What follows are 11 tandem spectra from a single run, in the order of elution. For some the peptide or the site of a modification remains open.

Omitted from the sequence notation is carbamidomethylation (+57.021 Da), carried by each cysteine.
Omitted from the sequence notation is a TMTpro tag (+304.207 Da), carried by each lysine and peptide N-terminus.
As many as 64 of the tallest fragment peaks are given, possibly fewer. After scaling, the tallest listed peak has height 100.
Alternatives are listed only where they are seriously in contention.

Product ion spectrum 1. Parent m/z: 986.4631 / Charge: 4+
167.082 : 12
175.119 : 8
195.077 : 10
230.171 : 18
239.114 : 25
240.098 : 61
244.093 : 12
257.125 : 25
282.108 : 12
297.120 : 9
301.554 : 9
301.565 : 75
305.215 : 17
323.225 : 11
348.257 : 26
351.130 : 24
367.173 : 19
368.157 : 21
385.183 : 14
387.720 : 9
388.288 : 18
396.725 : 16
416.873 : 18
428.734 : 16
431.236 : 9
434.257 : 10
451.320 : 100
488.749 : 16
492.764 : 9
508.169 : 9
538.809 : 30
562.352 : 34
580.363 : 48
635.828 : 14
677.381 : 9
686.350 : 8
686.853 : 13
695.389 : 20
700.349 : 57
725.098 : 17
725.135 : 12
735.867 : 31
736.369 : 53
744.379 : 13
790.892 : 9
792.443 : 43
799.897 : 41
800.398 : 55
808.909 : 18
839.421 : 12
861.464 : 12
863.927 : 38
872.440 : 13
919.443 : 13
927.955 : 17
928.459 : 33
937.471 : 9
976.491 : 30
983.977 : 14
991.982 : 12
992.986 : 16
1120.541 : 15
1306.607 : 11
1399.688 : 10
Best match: EREHQASQEAQQQQQQQGLSDQDS(ph)PDEK with an M+2 precursor
Estimated confidence: 99%
PTMs: phosphorylation on S24 | Cleavages seen: 14 of 27 | From protein: Transmembrane and coiled-coil domains protein 2 (Tmcc2, Q80W04) | Organism: Mus musculus
Peak annotations:
451.320 y1
700.349 b9²⁺
800.398 b11²⁺ isotope
736.369 b10²⁺ isotope
580.363 y2
792.443 y4
799.897 b11²⁺
863.927 b12²⁺
562.352 y2-H2O
928.459 b13²⁺ isotope
735.867 b10²⁺
976.491 y6-H3PO4
257.125 internal QQ
695.389 y3
927.955 b13²⁺
305.215 tag ion
396.725 y4²⁺
428.734 b4²⁺
488.749 y6-H3PO4²⁺
385.183 internal QQQ
635.828 b8²⁺
919.443 b13-NH3²⁺
244.093 internal DQ
991.982 b14²⁺
861.464 y5-H3PO4
1306.607 y9-H3PO4
1399.688 b9
434.257 b1
431.236 y5-H3PO4²⁺
790.892 b11-H2O²⁺
387.720 y4-H2O²⁺
492.764 b5²⁺
677.381 y3-H2O

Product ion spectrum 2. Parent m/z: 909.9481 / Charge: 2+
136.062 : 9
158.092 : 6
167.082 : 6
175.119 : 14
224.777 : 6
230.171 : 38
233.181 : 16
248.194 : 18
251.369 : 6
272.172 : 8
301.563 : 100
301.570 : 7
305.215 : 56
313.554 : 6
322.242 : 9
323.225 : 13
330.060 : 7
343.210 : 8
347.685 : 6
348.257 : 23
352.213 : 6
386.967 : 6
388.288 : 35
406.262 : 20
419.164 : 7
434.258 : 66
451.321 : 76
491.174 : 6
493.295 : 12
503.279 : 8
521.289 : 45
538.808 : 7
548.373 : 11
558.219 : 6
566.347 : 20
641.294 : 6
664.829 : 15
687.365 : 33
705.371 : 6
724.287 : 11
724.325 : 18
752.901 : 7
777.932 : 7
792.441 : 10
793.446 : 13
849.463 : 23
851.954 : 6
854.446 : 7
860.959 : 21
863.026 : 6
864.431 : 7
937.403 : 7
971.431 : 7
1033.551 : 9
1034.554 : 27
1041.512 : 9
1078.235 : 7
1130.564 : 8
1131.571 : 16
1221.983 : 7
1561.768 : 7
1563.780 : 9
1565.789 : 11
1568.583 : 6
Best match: ESPS(ph)PSGPEDK with an M+1 precursor
Estimated confidence: 80%
Alternatives: ESPSPS(ph)GPEDK with an M+1 precursor 15%
Too few site-determining ions to place the modification firmly.
From protein: MAP7 domain-containing protein 1 (Map7d1, A2AJI0) | Organism: Mus musculus
Peak annotations (best match):
451.321 y1
434.258 b1
305.215 tag ion
521.289 b2
687.365 b4-H3PO4
1034.554 y7 isotope
849.463 y5
566.347 y2
406.262 a1
793.446 y4 isotope
493.295 a2
792.441 y4
1033.551 y7
503.279 b2-H2O

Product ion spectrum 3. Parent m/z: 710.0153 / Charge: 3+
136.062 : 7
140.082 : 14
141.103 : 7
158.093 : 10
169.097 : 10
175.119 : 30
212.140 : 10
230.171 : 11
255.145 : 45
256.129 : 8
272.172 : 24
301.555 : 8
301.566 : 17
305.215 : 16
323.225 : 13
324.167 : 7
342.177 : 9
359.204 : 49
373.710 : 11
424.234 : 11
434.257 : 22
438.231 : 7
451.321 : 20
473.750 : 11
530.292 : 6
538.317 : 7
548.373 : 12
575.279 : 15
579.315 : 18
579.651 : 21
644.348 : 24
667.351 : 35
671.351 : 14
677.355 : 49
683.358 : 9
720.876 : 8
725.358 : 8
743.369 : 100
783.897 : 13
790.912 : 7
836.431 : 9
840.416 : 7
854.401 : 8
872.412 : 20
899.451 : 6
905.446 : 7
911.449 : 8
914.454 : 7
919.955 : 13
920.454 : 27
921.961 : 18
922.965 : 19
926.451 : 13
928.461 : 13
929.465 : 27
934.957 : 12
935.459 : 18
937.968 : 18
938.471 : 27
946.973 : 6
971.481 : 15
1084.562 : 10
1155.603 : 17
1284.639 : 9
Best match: ESS(ph)REALVEPASESPR
Estimated confidence: 50%
Alternatives: ES(ph)SREALVEPASESPR 45%
Too few site-determining ions to place the modification firmly.
From protein: Na(+)/H(+) exchange regulatory cofactor NHE-RF1 (Nherf1, P70441) | Organism: Mus musculus
Peak annotations (best match):
743.369 y7
677.355 prec-H3PO4³⁺
359.204 y3
255.145 y2-NH3
175.119 y1
272.172 y2
644.348 b9-H3PO4²⁺
434.257 b1
872.412 y8
1155.603 y11
305.215 tag ion
971.481 y9
575.279 y5
373.710 b4-H3PO4²⁺
473.750 b6-H3PO4²⁺
169.097 internal PA
1084.562 y10
158.093 y1-NH3
1284.639 y12
836.431 b13-H3PO4²⁺
342.177 y3-NH3
256.129 internal PAS
720.876 y13²⁺
854.401 y8-H2O
725.358 y7-H2O
438.231 b5-H3PO4²⁺
141.103 internal PA-CO
530.292 b7-H3PO4²⁺

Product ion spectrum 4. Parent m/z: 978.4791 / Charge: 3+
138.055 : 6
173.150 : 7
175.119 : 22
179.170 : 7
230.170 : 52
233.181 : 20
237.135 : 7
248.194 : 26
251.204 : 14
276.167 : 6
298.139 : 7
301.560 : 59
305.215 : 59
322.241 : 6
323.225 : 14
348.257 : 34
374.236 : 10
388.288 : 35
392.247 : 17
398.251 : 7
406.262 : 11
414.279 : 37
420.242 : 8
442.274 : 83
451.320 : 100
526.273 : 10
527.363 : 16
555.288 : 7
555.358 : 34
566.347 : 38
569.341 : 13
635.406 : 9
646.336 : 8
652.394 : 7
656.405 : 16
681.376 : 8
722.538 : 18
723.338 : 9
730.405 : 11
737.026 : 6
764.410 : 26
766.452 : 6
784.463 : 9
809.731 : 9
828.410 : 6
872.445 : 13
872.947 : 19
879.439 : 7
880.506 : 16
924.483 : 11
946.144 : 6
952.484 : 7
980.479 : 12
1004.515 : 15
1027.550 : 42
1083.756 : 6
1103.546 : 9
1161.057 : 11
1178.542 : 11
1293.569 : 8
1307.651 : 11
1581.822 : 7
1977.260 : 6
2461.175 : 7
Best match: HLTQQDTRPAEQS(ph)LDM(ox)DDK with an M+1 precursor
Estimated confidence: 70%
Alternatives: HLTQQDT(ph)RPAEQSLDM(ox)DDK with an M+1 precursor 15%; HLTQQDTRPAEQ(deam)S(ph)LDM(ox)DDK 5%
From protein: Band 4.1-like protein 1 (Epb41l1, Q9Z2H5) | Organism: Mus musculus
Peak annotations (best match):
451.320 y1
442.274 b1
305.215 tag ion
1027.550 b6
566.347 y2
414.279 a1
555.358 b2
764.410 y4-CH4SO
527.363 a2
656.405 b3
784.463 b4
681.376 y3
879.439 y5-CH4SO
1581.822 b11
298.139 internal PAE
828.410 y4
766.452 b4-H2O

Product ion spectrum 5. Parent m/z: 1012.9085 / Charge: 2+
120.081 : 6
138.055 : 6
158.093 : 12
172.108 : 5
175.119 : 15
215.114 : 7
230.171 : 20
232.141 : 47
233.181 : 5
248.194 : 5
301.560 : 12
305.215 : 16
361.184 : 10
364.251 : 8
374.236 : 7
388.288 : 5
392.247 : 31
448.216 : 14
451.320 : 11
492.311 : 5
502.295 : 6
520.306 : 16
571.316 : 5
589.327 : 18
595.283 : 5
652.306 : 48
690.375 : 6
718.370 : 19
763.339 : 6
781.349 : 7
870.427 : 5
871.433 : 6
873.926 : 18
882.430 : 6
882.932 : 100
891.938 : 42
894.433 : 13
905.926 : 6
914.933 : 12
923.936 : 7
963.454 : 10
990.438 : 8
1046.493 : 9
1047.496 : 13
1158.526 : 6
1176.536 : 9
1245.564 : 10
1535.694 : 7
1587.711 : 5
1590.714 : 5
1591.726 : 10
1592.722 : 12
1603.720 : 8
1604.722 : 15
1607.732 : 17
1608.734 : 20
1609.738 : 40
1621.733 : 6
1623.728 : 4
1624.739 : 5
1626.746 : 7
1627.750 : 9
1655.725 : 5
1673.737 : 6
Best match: SQS(ph)EM(ox)S(ph)LEGFSEGR with an M+1 precursor
Estimated confidence: 99%
PTMs: phosphorylation on S3, oxidation on M5 and phosphorylation on S6 | Cleavages seen: 10 of 13 | From protein: Diacylglycerol lipase-alpha (Dagla, Q6WQJ1) | Organism: Mus musculus
Peak annotations:
652.306 y6
232.141 y2
392.247 b1
718.370 b4-H3PO4
589.327 b3-H3PO4
520.306 b2
305.215 tag ion
175.119 y1
448.216 y4
894.433 y8
158.093 y1-NH3
963.454 y9-H3PO4
361.184 y3
364.251 a1
781.349 y7
215.114 y2-NH3
502.295 b2-H2O
120.081 immonium F
763.339 y7-H2O
492.311 a2
595.283 y5

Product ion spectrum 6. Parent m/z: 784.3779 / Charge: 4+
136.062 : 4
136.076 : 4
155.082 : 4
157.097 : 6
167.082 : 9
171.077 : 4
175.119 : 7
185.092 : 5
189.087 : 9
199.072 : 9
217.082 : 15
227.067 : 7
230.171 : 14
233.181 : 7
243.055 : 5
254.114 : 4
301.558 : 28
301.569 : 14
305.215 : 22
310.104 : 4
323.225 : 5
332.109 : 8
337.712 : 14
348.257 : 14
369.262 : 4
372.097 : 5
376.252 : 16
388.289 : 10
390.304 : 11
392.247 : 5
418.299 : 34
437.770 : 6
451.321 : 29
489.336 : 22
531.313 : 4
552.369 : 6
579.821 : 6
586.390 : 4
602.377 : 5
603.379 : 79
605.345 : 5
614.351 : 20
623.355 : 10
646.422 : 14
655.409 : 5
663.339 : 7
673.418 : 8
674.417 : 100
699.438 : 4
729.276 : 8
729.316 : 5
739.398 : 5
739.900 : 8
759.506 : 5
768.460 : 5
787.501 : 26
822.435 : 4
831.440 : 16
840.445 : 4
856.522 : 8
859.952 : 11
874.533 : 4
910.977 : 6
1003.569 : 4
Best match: LANALSEDT(ph)GPSSYPSHRS(ph)FTK with an M+1 precursor
Estimated confidence: 35%
Alternatives: LANALSEDTGPSSYPS(ph)HRS(ph)FTK with an M+1 precursor 25%; LANALSEDTGPSSY(ph)PSHRS(ph)FTK with an M+1 precursor 20%; LANALSEDTGPSS(ph)YPSHRS(ph)FTK with an M+1 precursor 5%
Too few site-determining ions to place the modification firmly.
From protein: Chemerin-like receptor 1 (Cmklr1, P97468) | Organism: Mus musculus
Peak annotations (best match):
674.417 b4
603.379 b3
418.299 b1
451.321 y1
787.501 b5
305.215 tag ion
489.336 b2
217.082 internal SE
646.422 a4
390.304 a1
623.355 y8-H3PO4²⁺
199.072 internal SE-H2O
167.082 internal PS-H2O
189.087 internal SE-CO
332.109 internal SED
856.522 b6-H2O
663.339 y8-H2O²⁺
552.369 y2
157.097 internal PS-CO
759.506 a5
185.092 internal PS
768.460 y4-H3PO4
136.076 immonium Y
874.533 b6
699.438 y3
1003.569 b7
531.313 y6-H3PO4²⁺
155.082 internal GP
840.445 y12-H3PO4²⁺

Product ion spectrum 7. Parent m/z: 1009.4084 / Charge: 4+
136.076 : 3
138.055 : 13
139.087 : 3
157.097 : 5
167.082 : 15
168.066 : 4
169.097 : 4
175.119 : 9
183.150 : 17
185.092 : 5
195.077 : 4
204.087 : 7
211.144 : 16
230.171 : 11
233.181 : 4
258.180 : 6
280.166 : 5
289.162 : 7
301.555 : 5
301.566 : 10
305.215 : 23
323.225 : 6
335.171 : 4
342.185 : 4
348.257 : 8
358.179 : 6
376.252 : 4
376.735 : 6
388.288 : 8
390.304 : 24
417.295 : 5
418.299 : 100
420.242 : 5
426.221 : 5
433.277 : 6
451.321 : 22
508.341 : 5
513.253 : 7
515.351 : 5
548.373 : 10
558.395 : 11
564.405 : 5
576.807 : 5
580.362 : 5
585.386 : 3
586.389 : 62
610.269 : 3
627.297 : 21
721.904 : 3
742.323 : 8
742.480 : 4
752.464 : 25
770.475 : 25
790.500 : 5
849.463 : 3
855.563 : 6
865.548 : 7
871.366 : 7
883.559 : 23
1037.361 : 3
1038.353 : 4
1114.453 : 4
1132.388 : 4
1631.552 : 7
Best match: PAPSLPLM(ox)MEGNGNGHEHCS(ph)DCENEEDNSHNR
Estimated confidence: 45%
Alternatives: PAPSLPLMM(ox)EGNGNGHEHCS(ph)DCENEEDNSHNR 35%; PAPS(ph)LPLM(ox)MEGNGNGHEHCSDCENEEDNSHNR 10%
Too few site-determining ions to place the modification firmly.
From protein: Glycylpeptide N-tetradecanoyltransferase 1 (Nmt1, O70310) | Organism: Mus musculus
Peak annotations (best match):
752.464 b5-H2O
770.475 b5
305.215 tag ion
627.297 y5
175.119 y1
742.323 y6
513.253 y4
871.366 y7
289.162 y2
426.221 y3
1114.453 y9
742.480 a5
610.269 y5-NH3

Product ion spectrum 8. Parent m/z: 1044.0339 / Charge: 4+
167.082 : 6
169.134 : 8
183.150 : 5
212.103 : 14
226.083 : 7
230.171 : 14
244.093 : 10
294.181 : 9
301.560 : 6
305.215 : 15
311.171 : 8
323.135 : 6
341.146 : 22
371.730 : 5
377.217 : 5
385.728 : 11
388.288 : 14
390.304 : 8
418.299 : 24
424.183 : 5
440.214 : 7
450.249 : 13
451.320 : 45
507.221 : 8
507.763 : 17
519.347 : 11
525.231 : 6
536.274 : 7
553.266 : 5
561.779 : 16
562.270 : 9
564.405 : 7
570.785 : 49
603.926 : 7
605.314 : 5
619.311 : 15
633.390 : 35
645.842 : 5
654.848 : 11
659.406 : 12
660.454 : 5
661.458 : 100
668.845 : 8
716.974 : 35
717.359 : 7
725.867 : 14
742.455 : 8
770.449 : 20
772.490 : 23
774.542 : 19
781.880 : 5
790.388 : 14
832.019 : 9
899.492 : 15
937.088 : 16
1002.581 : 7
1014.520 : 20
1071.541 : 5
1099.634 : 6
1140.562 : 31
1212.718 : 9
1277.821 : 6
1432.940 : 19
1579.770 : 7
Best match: ITNHEDGS(ph)PVNEPNETT(ph)PLTEPEKLPLK with an M+1 precursor
Estimated confidence: 80%
Alternatives: ITNHEDGS(ph)PVNEPNET(ph)TPLTEPEKLPLK with an M+1 precursor 20%
Too few site-determining ions to place the modification firmly.
From protein: Neural cell adhesion molecule 2 (Ncam2, O35136) | Organism: Mus musculus
Peak annotations (best match):
661.458 y3
570.785 b8-H3PO4²⁺
451.320 y1
716.974 y7²⁺
633.390 b3
1140.562 b8-H3PO4
418.299 b1
772.490 y8-H2O²⁺
341.146 internal NEP
770.449 b4
1014.520 b6
1432.940 y7
774.542 y4
507.763 b6²⁺
937.088 y11²⁺
305.215 tag ion
619.311 b9-H3PO4²⁺
899.492 b5
725.867 b11-H3PO4²⁺
212.103 internal PN
790.388 b12-H3PO4²⁺
450.249 b5²⁺
659.406 internal PEK
519.347 b2
385.728 b4²⁺
244.093 internal NE
832.019 y9²⁺
742.455 a4
390.304 a1
668.845 b10-H3PO4²⁺
311.171 internal PVN
226.083 internal NE-H2O
440.214 internal PVNE
603.926 y5²⁺
564.405 y2
536.274 b7²⁺
323.135 internal NEP-H2O
377.217 b4-NH3²⁺
1071.541 b7

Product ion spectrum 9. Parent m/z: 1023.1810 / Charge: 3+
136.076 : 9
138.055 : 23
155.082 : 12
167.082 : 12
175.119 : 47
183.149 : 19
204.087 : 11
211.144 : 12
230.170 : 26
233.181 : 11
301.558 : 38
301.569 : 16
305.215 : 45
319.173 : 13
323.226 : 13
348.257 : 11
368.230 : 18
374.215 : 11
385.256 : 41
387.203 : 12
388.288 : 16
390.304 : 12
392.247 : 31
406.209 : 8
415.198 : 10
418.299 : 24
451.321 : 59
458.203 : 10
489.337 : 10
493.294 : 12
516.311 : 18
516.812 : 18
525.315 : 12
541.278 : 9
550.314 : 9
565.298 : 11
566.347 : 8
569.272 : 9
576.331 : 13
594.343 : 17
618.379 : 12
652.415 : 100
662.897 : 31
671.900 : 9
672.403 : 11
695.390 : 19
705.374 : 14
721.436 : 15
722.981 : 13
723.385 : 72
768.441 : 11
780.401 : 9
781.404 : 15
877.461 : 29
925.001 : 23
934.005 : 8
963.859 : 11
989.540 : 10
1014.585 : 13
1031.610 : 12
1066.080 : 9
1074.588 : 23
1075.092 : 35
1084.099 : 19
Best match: STTEPGPPGYSVS(ph)PPVPGRS(ph)PGLPIR with an M+1 precursor
Estimated confidence: 60%
Alternatives: STTEPGPPGYS(ph)VSPPVPGRS(ph)PGLPIR with an M+1 precursor 20%; STTEPGPPGY(ph)SVSPPVPGRS(ph)PGLPIR with an M+1 precursor 10%
Too few site-determining ions to place the modification firmly.
From protein: Hepatic and glial cell adhesion molecule (Hepacam, Q640R3) | Organism: Mus musculus
Peak annotations (best match):
652.415 y6
723.385 b4
175.119 y1
305.215 tag ion
385.256 y3
662.897 y13-H3PO4²⁺
392.247 b1
877.461 b6
183.149 internal LP-CO
695.390 a4
368.230 y3-NH3
516.812 y10-H3PO4²⁺ isotope
516.311 y10-H3PO4²⁺
594.343 b3
721.436 y7-H3PO4
705.374 b4-H2O
576.331 b3-H2O
155.082 internal PG
211.144 internal LP
493.294 b2
1031.610 y10-H3PO4
565.298 y10²⁺
415.198 internal PPGY
136.076 immonium Y
569.272 internal PGPPGY
566.347 a3
406.209 internal PGPPG

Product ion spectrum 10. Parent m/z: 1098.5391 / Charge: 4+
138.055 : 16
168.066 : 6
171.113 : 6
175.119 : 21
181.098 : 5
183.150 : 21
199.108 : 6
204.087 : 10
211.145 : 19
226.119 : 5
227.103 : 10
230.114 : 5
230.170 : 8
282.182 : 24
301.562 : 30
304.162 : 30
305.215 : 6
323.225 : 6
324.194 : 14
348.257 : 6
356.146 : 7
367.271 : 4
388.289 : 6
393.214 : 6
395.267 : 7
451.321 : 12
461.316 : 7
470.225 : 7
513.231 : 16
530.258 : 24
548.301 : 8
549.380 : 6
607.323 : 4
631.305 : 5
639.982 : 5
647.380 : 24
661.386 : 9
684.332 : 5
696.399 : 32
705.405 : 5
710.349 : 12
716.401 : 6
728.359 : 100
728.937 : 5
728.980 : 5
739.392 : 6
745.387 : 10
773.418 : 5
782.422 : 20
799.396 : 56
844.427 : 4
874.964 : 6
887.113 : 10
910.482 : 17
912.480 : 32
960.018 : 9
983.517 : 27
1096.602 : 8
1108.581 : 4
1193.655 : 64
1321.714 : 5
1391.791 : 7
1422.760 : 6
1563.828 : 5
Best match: RADS(ph)KQN(deam)GDANAVLS(ph)DEEGAGLTQPLALAPTPEER with an M+1 precursor
Estimated confidence: 90%
PTMs: phosphorylation on S4, deamidation on N7 and phosphorylation on S15 | Cleavages seen: 16 of 34 | From protein: Voltage-gated potassium channel KCNC4 (Kcnc4, Q8R1C0) | Organism: Mus musculus
Peak annotations:
728.359 y6
1193.655 y11
799.396 y7
912.480 y8
696.399 b7-H3PO4²⁺
304.162 y2
983.517 y9
647.380 b3
282.182 internal PLA
530.258 y4
175.119 y1
183.150 internal PL-CO
782.422 b9-H3PO4²⁺
211.145 internal PL
910.482 b12-H3PO4²⁺
513.231 y4-NH3
324.194 b3²⁺
710.349 y6-H2O
745.387 b7²⁺
227.103 internal PE
960.018 b13-H3PO4²⁺
1096.602 y10
356.146 internal PEE
395.267 internal PLAL
1391.791 b7-H3PO4
461.316 b1
305.215 tag ion
1422.760 y13
199.108 internal PT
874.964 b11-H3PO4²⁺
171.113 internal AV
716.401 b4-H3PO4
181.098 internal PT-H2O
226.119 internal QP
230.114 internal TQ
631.305 y5
1321.714 y12
1563.828 b9-H3PO4
639.982 b12³⁺

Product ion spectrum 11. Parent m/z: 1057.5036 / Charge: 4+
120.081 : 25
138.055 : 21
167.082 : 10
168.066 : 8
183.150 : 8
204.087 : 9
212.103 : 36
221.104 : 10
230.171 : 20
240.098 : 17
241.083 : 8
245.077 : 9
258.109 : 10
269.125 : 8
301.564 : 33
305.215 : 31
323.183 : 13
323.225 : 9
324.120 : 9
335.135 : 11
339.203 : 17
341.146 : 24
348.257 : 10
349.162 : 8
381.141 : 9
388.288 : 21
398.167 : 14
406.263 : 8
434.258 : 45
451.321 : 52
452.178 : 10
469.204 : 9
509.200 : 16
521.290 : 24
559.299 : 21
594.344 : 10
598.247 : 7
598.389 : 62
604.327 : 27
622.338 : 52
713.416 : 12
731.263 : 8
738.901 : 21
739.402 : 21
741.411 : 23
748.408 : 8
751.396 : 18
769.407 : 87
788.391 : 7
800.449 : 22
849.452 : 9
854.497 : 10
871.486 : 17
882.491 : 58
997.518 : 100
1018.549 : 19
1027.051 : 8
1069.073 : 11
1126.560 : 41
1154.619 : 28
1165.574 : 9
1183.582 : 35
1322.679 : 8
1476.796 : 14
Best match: ESTFLDEGPNEQEIT(ph)PLQHTPRS(ph)PWASDFK with an M+2 precursor
Estimated confidence: 85%
Alternatives: ESTFLDEGPNEQEITPLQHT(ph)PRS(ph)PWASDFK with an M+2 precursor 10%
Too few site-determining ions to place the modification firmly.
PTMs: phosphorylation on T15 and phosphorylation on S23 | Cleavages seen: 14 of 29 | From protein: Microtubule-associated protein 1A (Map1a, Q9QYR6) | Organism: Mus musculus
Peak annotations (best match):
997.518 b6
769.407 b4
598.389 y2
882.491 b5
451.321 y1
622.338 b3
434.258 b1
1126.560 b7
212.103 internal PN
1183.582 b8
305.215 tag ion
1154.619 y7
604.327 b3-H2O
120.081 immonium F
521.290 b2
341.146 internal PNE
741.411 a4
800.449 y4
739.402 y10-H3PO4²⁺ isotope
738.901 y10-H3PO4²⁺
751.396 b4-H2O
871.486 y5
240.098 internal EQ-H2O
339.203 internal PLQ
1476.796 y10-H3PO4
398.167 internal EGPN
713.416 y3
258.109 internal EQ
594.344 a3
854.497 a5
1165.574 b8-H2O
469.204 internal PNEQ
245.077 internal DE
406.263 a1
269.125 internal GPN
1027.051 y15-H3PO4²⁺
598.247 internal PNEQE

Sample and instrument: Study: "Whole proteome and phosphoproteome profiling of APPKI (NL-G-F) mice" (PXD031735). Organism of origin: Mus musculus. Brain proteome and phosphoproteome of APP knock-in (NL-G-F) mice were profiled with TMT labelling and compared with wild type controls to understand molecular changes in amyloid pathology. Recorded for this sample: material: brain. Proteolysis was carried out with trypsin. Instrument: Q Exactive HF (fragmentation by HCD).